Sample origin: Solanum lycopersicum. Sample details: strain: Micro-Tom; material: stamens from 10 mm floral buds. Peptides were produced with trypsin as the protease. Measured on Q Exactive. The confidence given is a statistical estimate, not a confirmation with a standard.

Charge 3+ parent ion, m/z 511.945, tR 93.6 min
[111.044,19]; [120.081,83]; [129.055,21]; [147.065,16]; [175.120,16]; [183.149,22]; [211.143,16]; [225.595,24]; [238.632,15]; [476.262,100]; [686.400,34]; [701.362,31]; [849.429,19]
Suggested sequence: KWGSIEFPLPFGR
Est. probability: 0.90
Formula: C75H108N18O17; Calculated mass: 1532.8140 Da; Matched intensity: 76%; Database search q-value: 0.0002; Source protein: ATP citrate synthase (LOC101261460, A0A3Q7EPC2); Residues: 229-241; Species: Solanum lycopersicum; Observed mass: 1532.813 Da
Fragment matches: 175.120 y1, 476.262 y4, 238.632 y4²⁺, 686.400 y6, 701.362 b6, 183.149 int PL-CO, 211.143 int PL, 120.081 imm(F)